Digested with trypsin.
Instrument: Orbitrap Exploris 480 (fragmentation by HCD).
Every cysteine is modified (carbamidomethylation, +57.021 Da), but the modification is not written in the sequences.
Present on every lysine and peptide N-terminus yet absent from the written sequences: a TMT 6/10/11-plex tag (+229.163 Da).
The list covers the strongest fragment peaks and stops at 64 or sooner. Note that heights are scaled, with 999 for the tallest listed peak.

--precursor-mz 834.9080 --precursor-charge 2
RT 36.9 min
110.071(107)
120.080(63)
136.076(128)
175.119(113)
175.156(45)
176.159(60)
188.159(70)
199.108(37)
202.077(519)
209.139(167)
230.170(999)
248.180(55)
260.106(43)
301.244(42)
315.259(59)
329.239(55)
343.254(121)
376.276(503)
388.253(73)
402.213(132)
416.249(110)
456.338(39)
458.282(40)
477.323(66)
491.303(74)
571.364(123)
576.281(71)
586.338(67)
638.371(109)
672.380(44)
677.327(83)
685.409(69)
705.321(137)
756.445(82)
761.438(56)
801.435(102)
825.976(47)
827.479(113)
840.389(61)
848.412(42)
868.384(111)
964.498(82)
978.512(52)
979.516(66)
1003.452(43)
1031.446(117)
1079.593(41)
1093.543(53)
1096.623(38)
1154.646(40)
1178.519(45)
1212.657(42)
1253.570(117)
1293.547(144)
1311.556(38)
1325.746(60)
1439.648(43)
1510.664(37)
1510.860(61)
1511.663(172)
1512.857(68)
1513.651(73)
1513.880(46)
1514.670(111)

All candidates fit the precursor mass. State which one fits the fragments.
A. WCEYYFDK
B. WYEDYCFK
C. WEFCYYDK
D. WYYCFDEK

A fits best. Compare the matched b and y ions: 14 for A, 4 for B, 6 for C and 4 for D.

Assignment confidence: almost certain, 99%
Peak identities:
- 120.080: imm(F)
- 136.076: imm(Y)
- 230.170: intact tag
- 376.276: y1+
- 388.253: a1+
- 416.249: b1+
- 491.303: y2+
- 576.281: b2+
- 638.371: y3+
- 677.327: a3+
- 705.321: b3+
- 801.435: y4+
- 840.389: a4+
- 868.384: b4+
- 964.498: y5+
- 1003.452: a5+
- 1031.446: b5+
- 1093.543: y6+
- 1178.519: b6+
- 1253.570: y7+
- 1293.547: b7+